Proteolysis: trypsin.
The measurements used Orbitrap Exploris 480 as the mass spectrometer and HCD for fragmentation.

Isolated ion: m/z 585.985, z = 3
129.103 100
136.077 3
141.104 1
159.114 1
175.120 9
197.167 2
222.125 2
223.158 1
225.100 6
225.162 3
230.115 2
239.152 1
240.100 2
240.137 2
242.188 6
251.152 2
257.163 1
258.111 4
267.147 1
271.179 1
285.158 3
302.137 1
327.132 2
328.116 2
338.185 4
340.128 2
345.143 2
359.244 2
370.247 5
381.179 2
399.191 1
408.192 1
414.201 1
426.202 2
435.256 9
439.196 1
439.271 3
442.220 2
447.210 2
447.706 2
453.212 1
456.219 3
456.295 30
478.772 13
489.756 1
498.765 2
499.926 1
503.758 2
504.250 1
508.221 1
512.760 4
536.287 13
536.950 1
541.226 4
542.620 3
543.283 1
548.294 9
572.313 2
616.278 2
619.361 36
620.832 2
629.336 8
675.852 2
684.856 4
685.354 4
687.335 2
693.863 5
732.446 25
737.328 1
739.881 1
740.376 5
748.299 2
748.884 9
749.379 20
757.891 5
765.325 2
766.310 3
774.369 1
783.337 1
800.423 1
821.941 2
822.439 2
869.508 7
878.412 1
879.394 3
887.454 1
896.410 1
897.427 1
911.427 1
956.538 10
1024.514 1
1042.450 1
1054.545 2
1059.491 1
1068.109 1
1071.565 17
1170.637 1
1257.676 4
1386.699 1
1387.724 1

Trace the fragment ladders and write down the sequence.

The precursor at m/z 585.985, charge 3+, has a neutral mass of 1754.933 Da.

The y series is read from the C-terminus and starts from water plus a proton (19.018):
y1 175.120: +156.102 = R
y3 359.244: +184.124 = tentatively A + L/I, order unknown
y4 456.295: +97.051 = P
y5 619.361: +163.066 = Y
y6 732.446: +113.085 = L/I
y7 869.508: +137.062 = H
y8 956.538: +87.030 = S
y9 1071.565: +115.027 = tentatively D
y10 1170.637: +99.072 = V
y11 1257.676: +87.039 = S
y12 1386.699: +129.023 = E
Interval from the last y ion to the full peptide (MH+): 369.24 = an unresolved gap

In the b series, reading runs from the N-terminus and begins at a proton (1.007):
b2 242.188: +241.181 = tentatively K + L/I, order unknown
b3 370.247: +128.059 = Q
b? 800.423: +430.176 = an unresolved gap
b? 887.454: +87.031 = S
b? 1024.514: +137.060 = H

That gives [gap 241.181]QESV[gap 115.027]SHLYP[gap 184.124]R; these steps do not settle the rest. Each L may be isoleucine.

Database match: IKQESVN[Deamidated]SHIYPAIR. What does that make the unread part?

IK weighs 241.179, for the gap of 241.181.
N[Deamidated] weighs 115.027, for the gap of 115.027.
AI weighs 184.121, for the gap of 184.124.
The peptide's calculated mass is 1754.932 Da.

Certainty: confident, 99%
Fragment assignments:
| m/z | ion |
|---|---|
| 175.120 | y1+ |
| 359.244 | y3+ |
| 456.295 | y4+ |
| 619.361 | y5+ |
| 732.446 | y6+ |
| 869.508 | y7+ |
| 435.256 | y7++ |
| 956.538 | y8+ |
| 478.772 | y8++ |
| 1071.565 | y9+ |
| 536.287 | y9++ |
| 1170.637 | y10+ |
| 1257.676 | y11+ |
| 629.336 | y11++ |
| 1386.699 | y12+ |
| 693.863 | y12++ |
| 757.891 | y13++ |
| 821.941 | y14++ |
| 548.294 | y14+++ |
| 242.188 | b2+ |
| 370.247 | b3+ |
| 800.423 | b7+ |
| 887.454 | b8+ |
| 1024.514 | b9+ |
| 512.760 | b9++ |
| 271.179 | y2-NH3+ |
| 439.271 | y4-NH3+ |
| 1054.545 | y9-NH3+ |
| 684.856 | y12-H2O++ |
| 748.884 | y13-H2O++ |
| 749.379 | y13-NH3++ |
| 225.162 | b2-NH3+ |
| 503.758 | b9-H2O++ |
| 504.250 | b9-NH3++ |
| 223.158 | int HI-CO |
| 225.100 | int SH |
| 230.115 | int QE-CO |
| 240.100 | int QE-H2O |
| 251.152 | int HI |
| 257.163 | int KQ |
| 258.111 | int QE |
| 302.137 | int SVN[Deamidated] |
| 327.132 | int QES-H2O |
| 338.185 | int SHI |
| 340.128 | int N[Deamidated]SH |
| 345.143 | int QES |
| 439.196 | int VN[Deamidated]SH |
| 453.212 | int N[Deamidated]SHI |
| 136.077 | Imm-Y |
| 685.354 | y12-H2O++ iso1 |
| 822.439 | y14++ iso1 |